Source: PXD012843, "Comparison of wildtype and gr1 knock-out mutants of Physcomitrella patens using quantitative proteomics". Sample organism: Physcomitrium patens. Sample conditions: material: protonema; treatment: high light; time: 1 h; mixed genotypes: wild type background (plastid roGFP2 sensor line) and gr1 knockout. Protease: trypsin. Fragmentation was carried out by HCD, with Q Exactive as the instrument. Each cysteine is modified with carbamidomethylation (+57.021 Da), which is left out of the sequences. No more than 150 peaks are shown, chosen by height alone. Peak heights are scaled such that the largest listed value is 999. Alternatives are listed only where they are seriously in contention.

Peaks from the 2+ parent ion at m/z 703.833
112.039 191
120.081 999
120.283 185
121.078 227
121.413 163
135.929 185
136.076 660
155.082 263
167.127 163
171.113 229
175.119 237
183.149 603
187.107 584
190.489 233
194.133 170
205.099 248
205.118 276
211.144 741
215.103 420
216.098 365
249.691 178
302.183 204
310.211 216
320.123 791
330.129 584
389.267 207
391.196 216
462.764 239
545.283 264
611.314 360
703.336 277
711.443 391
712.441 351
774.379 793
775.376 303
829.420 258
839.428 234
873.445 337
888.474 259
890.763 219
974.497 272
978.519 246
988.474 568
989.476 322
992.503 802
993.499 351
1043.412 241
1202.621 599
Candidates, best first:
- FGDVDVYTSTFR (confidence 99%)
Mods: none | Calculated monoisotopic mass: 1405.6514 Da | Matched intensity: 36% | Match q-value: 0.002 | Precursor neutral mass: 1405.651 Da | Order taken from the database: F1-G2, T8-F11
Ions assigned: imm(F) 120.081, imm(Y) 136.076, y1 175.119, b2 205.099, b3 320.123, DVD internal 330.129, y5 611.314, y6 774.379, y6 13C 775.376, y7 873.445, y8 988.474, y8 13C 989.476